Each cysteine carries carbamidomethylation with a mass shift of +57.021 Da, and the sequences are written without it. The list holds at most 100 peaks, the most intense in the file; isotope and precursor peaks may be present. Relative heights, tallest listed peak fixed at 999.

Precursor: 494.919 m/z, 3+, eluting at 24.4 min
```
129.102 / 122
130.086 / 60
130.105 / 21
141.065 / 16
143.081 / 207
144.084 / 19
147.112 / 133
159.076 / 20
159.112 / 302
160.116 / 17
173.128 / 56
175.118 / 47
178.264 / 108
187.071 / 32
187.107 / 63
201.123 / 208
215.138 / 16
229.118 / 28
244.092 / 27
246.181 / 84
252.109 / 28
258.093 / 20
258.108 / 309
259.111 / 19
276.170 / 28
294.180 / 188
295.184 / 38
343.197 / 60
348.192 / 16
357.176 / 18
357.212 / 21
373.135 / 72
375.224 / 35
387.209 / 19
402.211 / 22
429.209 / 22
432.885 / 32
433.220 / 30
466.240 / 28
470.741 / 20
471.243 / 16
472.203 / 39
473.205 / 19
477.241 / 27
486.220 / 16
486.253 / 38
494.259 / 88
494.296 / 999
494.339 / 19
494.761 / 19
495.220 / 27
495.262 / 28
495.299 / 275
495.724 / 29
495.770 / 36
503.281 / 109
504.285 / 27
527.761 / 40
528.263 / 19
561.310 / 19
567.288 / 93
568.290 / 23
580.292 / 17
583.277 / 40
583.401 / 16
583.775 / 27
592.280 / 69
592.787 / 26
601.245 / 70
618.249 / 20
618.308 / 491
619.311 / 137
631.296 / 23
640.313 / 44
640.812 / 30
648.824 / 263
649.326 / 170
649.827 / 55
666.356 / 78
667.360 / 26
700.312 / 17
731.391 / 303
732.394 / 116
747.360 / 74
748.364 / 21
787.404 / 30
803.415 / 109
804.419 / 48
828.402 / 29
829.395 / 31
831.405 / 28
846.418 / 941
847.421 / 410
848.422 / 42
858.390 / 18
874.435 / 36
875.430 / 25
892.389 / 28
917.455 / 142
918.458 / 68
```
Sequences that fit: {"SVLENHHVSAAYR": "99%"}
Formula: C64H99N21O20; Explained intensity: 20%; Precursor neutral mass: 1481.735 Da; Residues the ladder does not order: S1-V2, S9-Y12
Annotation: 159.112 is a2 | 160.116 is a2 isotope | 175.118 is y1 | 187.107 is b2 | 357.176 is internal-LEN | 402.211 is y7++ | 432.885 is y11+++ | 433.220 is y11+++ isotope | 470.741 is y8++ | 471.243 is y8++ isotope | 527.761 is y9++ | 528.263 is y9++ isotope | 567.288 is y5 | 568.290 is y5 isotope | 583.277 is y10-H2O++ | 583.775 is y10-H2O++ isotope | 592.280 is y10++ | 592.787 is y10++ isotope | 640.313 is y11-NH3++ | 640.812 is y11-NH3++ isotope | 648.824 is y11++ | 649.326 is y11++ isotope | 649.827 is y11++ 2nd isotope | 666.356 is y6 | 667.360 is y6 isotope | 803.415 is y7 | 804.419 is y7 isotope

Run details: Conditions of this sample: organism: Papio (baboon). The digestion used trypsin. Instrument used: Orbitrap Fusion Lumos. Fragmentation used: HCD.